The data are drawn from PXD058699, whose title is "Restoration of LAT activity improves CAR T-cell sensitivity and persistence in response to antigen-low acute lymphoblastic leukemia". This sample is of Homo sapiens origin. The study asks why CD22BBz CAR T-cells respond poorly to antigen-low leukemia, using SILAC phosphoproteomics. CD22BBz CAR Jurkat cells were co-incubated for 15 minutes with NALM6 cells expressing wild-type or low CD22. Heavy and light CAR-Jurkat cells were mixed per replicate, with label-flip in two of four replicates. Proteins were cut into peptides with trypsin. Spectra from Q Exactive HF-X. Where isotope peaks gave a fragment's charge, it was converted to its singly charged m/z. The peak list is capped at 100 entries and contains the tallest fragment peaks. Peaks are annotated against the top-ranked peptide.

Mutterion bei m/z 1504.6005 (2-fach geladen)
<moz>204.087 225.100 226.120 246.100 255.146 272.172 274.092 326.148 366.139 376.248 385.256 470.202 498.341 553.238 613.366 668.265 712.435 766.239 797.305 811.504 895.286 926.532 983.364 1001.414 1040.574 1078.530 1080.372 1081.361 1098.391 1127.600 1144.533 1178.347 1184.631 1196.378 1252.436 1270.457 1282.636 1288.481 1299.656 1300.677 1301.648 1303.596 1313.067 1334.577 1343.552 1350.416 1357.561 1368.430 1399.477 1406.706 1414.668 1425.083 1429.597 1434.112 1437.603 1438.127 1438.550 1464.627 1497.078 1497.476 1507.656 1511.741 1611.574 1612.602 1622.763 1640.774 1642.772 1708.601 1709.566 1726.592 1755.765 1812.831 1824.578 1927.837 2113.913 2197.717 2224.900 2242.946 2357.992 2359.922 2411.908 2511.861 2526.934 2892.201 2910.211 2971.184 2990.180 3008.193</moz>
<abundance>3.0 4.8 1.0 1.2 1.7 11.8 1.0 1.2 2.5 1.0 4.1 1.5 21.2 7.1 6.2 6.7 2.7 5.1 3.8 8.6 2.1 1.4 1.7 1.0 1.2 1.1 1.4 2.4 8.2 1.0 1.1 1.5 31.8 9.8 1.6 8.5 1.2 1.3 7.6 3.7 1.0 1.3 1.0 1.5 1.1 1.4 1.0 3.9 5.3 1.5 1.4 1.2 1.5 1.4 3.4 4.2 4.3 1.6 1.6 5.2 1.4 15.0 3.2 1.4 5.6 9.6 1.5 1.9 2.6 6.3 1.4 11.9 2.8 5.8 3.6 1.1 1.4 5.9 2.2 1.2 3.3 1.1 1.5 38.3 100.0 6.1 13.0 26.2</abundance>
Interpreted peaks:
  272.17 y2 +PR
  385.26 y3 +L
  498.34 y4 +L
  613.37 y5 +D
  712.44 y6 +V
  811.50 y7 +V
  926.53 y8 +D
  1040.57 y9 +N
  1127.60 y10 +S
  1184.63 y11 +G
  1299.66 y12 +D
  1414.67 y13 +D
  1511.74 y14 +P
  1640.77 y15 +E
  1812.83 y17 +GD
  1927.84 y18 +D
  2113.91 y20 +GE
  2242.95 y21 +E
  2357.99 y22 +D
  225.10 b2 +HS
  326.15 b3 +T
  470.20 b5 +SG
  766.24 b7 +T[+79.9663]D
  895.29 b8 +E
  1081.36 b10 +GE
  1196.38 b11 +D
  1368.43 b13 +GD
  1497.48 b14 +E
  1709.57 b16 +PD
  1824.58 b17 +D
  2197.72 b21
  255.15 y2-NH3
  1282.64 y12-NH3
  1622.76 y15-H2O
  1343.55 y26-H3PO4++
  553.24 b6-H3PO4
  668.27 b7-H3PO4
  797.31 b8-H3PO4
  983.36 b10-H3PO4
  1098.39 b11-H3PO4
  1178.35 b11-H2O
  1270.46 b13-H3PO4
  1350.42 b13-H2O
  1399.48 b14-H3PO4
  1611.57 b16-H3PO4
  1726.59 b17-H3PO4
  3008.19 precursor
Match: HSTSGT[+79.9663]DEGEDGDEPDDGSNDVVDLLPR, probability 0.65; or HSTS[+79.9663]GTDEGEDGDEPDDGSNDVVDLLPR, probability 0.30
The fragments leave the site open.
Measured neutral mass: 3007.186 Da